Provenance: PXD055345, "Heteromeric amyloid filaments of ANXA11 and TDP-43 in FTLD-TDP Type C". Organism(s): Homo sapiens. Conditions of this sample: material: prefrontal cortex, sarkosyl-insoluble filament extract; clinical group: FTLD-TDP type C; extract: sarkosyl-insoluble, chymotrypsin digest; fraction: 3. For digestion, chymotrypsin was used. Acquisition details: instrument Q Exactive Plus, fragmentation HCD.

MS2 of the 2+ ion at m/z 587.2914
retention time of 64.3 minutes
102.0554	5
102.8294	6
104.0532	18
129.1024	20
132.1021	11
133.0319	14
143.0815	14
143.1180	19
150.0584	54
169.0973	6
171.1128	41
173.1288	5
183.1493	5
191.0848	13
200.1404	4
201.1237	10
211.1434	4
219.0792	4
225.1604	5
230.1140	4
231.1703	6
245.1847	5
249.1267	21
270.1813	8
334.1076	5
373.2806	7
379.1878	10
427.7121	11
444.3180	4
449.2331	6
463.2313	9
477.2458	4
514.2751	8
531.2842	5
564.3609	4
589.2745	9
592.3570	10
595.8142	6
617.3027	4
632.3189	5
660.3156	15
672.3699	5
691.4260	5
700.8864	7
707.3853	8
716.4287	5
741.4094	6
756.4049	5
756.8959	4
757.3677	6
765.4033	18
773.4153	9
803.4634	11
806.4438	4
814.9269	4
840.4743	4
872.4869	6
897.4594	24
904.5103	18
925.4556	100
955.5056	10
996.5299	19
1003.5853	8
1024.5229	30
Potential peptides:
  SMDVRAPPAVM, probability 0.99
Modified residues: none
Theoretical neutral mass: 1172.5682 Da
Precursor mass error: +0.0 ppm
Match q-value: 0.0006
Fragment annotation: 150.0584 [y1] | 249.1267 [y2] | 514.2751 [y5] | 741.4094 [y7] | 840.4743 [y8] | 955.5056 [y9] | 219.0792 [b2] | 334.1076 [b3] | 589.2745 [b5] | 660.3156 [b6] | 757.3677 [b7] | 379.1878 [b7^2] | 427.7121 [b8^2] | 925.4556 [b9] | 463.2313 [b9^2] | 1024.5229 [b10] | 191.0848 [a2] | 632.3189 [a6] | 897.4594 [a9] | 996.5299 [a10] | 143.1180 [int(AV-CO)] | 169.0973 [int(AP)] | 171.1128 [int(AV)] | 104.0532 [M immonium]